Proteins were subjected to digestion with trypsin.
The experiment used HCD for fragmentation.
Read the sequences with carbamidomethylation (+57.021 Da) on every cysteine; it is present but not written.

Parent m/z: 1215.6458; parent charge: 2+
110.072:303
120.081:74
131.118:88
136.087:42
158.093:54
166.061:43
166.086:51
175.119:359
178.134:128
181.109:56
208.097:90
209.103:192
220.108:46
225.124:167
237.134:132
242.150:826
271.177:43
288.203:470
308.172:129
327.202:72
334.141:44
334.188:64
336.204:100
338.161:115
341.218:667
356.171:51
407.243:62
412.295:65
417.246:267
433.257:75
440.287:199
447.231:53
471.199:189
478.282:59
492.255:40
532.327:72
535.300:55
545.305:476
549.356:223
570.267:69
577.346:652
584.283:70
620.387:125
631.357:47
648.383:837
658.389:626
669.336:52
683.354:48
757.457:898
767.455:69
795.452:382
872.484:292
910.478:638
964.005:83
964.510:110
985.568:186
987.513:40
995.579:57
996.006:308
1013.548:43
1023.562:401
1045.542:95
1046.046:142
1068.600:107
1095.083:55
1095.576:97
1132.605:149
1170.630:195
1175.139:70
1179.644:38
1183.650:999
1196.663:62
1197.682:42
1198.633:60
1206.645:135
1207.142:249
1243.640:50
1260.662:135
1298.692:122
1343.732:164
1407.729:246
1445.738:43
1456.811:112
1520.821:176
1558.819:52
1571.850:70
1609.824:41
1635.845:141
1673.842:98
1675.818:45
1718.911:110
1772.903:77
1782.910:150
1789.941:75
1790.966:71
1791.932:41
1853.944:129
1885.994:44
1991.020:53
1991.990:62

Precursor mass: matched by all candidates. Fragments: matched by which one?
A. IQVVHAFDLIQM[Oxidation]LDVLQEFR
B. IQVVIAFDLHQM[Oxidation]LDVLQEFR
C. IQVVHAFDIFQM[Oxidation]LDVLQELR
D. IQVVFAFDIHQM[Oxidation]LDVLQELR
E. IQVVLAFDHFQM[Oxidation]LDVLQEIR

C, which is IQVVHAFDIFQM[Oxidation]LDVLQELR. Counting the matched b and y ions gives 18 for A, 8 for B, 34 for C, 24 for D and 26 for E.

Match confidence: near certain
Peaks accounted for: H immonium = 110.072; F immonium = 120.081; y1-NH3+ = 158.093; y1+ = 175.119; int. HA-CO = 181.109; int. HA = 209.103; b2-NH3+ = 225.124; int. VH = 237.134; b2+ = 242.150; y2-NH3+ = 271.177; y2+ = 288.203; int. VHA = 308.172; int. QVV = 327.202; int. AFD = 334.141; int. VVH = 336.204; b3+ = 341.218; int. HAF = 356.171; int. VVHA = 407.243; a4+ = 412.295; y3+ = 417.246; b4+ = 440.287; int. HAFD = 471.199; y4+ = 545.305; b5+ = 577.346; a6+ = 620.387; b6-NH3+ = 631.357; b6+ = 648.383; y5+ = 658.389; y6+ = 757.457; a7+ = 767.455; b7+ = 795.452; y7+ = 872.484; b8+ = 910.478; y16-CH4SO++ = 964.005; y16-CH4SO++ isotope = 964.510; y8+ = 985.568; y16++ = 996.006; y17-CH4SO++ = 1013.548; b9+ = 1023.562; y17++ = 1045.542; y17++ isotope = 1046.046; y9-CH4SO+ = 1068.600; y18++ = 1095.083; y18++ isotope = 1095.576; y9+ = 1132.605; b10+ = 1170.630; p-CH4SO++ = 1183.650; y10-CH4SO+ = 1196.663; p-H2O++ = 1206.645; p-NH3++ = 1207.142; y10-NH3+ = 1243.640; y10+ = 1260.662; b11+ = 1298.692; y11-CH4SO+ = 1343.732; y11+ = 1407.729; b12+ = 1445.738; y12-CH4SO+ = 1456.811; y12+ = 1520.821; b13+ = 1558.819; y13-CH4SO+ = 1571.850; y13+ = 1635.845; b14+ = 1673.842; y14-CH4SO+ = 1718.911; b15+ = 1772.903; y14+ = 1782.910; y15-CH4SO+ = 1789.941; y15+ = 1853.944; b16+ = 1885.994; y16+ = 1991.020